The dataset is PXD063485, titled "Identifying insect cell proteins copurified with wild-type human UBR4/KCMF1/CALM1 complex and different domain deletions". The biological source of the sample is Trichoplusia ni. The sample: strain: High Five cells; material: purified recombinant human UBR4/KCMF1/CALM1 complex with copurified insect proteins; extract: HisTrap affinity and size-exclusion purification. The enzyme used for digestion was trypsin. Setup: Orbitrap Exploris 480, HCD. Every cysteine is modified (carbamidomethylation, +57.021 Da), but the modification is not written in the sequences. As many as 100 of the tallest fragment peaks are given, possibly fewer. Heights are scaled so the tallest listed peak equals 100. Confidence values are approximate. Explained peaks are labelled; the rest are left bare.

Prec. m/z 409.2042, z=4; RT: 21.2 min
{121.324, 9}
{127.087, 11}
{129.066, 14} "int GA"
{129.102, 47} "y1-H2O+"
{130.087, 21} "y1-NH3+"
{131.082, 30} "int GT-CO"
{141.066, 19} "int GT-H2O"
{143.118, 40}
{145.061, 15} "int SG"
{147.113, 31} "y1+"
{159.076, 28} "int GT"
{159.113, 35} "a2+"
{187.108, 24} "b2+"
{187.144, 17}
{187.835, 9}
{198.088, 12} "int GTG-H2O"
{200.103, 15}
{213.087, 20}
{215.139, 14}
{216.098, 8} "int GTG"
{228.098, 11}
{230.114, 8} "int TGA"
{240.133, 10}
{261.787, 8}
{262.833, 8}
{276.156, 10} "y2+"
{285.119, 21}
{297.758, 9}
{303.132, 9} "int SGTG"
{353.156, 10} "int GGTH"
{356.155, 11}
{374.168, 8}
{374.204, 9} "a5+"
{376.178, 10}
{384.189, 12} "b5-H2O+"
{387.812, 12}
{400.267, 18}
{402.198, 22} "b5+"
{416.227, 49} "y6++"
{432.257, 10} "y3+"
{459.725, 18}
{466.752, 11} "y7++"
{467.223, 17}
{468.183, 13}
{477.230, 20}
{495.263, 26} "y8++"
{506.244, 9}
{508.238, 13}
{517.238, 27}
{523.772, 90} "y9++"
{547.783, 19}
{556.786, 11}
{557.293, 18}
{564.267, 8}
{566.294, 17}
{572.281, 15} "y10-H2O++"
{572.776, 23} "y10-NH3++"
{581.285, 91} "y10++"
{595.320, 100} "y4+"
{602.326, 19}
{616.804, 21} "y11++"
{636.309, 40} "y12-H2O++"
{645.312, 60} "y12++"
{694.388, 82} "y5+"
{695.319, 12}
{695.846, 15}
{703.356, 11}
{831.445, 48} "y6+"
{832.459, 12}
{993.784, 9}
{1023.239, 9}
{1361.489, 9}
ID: VSGTGADGGTHVYREK
Confidence in the match: 0.99
Competing matches: n/a
Modified residues: none
Monoisotopic mass: 1632.7856 Da
Matched intensity: 65%
Cleavages seen: 13 of 15
Source protein: Paxillin isoform X2 (LOC113506681, A0A7E5WWU4)
Order not shown by the fragments: V1-S2, G3-T4